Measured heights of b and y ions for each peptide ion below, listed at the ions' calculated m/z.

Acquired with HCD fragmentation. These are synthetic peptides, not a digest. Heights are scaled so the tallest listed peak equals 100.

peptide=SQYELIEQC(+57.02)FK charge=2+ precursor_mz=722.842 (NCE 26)
147.113 7 y_1
216.098 100 b_2
294.181 6 y_2
379.161 24 b_3
454.212 15 y_3
469.244 1 y_7(2+)
508.204 22 b_4
582.270 18 y_4
615.297 8 y_9(2+)
621.288 17 b_5
679.326 1 y_10(2+)
711.313 53 y_5
734.372 7 b_6
824.397 47 y_6
863.415 2 b_7
937.481 35 y_7
1066.524 28 y_8
1229.587 54 y_9

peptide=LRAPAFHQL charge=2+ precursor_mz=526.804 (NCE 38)
132.102 6 y_1
260.160 5 y_2
270.192 8 b_2
341.230 5 b_3
397.219 16 y_3
461.256 8 b_8(2+)
470.262 6 y_8(2+)
509.319 23 b_5
656.388 100 b_6
712.378 1 y_6
793.447 23 b_7

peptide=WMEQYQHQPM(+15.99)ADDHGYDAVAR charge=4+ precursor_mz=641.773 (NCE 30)
175.119 11 y_1
246.156 2 y_2
318.127 21 b_2
345.224 3 y_3
416.262 25 y_4
444.720 29 y_8(2+)
447.170 9 b_3
478.542 11 y_13(3+)
502.233 39 y_9(2+)
531.289 15 y_5
559.747 6 y_10(2+)
566.914 16 y_15(3+)
575.228 2 b_4
595.265 12 y_11(2+)
614.764 3 b_9(2+)
663.955 20 y_17(3+)
668.783 7 y_12(2+)
694.352 17 y_6
706.641 16 y_18(3+)
717.309 100 y_13(2+)
749.656 69 y_19(3+)
751.373 60 y_7
781.339 12 y_14(2+)
793.336 78 y_20(3+)
797.325 7 b_20(3+)
849.868 29 y_15(2+)
888.432 14 y_8
913.897 3 y_16(2+)
995.429 11 y_17(2+)
1118.486 3 y_10
1189.523 3 y_11
1433.611 3 y_13

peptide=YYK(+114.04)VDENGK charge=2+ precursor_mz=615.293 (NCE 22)
147.113 5 y_1
204.134 8 y_2
318.177 10 y_3
327.134 29 b_2
447.220 15 y_4
452.230 44 y_7(2+)
533.762 41 y_8(2+)
562.247 33 y_5
569.272 49 b_3
661.315 72 y_6
668.340 21 b_4
783.367 6 b_5
903.453 100 y_7

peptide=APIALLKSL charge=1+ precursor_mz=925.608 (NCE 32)
169.097 8 b_2
282.181 46 b_3
347.229 19 y_3
353.218 72 b_4
460.313 9 y_4
466.302 100 b_5
573.397 6 y_5
579.386 49 b_6
644.434 9 y_6
707.481 17 b_7
794.513 25 b_8
854.571 2 y_8

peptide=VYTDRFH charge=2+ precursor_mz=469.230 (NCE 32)
156.077 15 y_1
263.139 9 b_2
303.145 4 y_2
338.164 5 y_5(2+)
419.696 21 y_6(2+)
459.246 13 y_3
574.273 14 y_4
635.315 7 b_5
675.321 100 y_5
782.383 2 b_6
838.384 50 y_6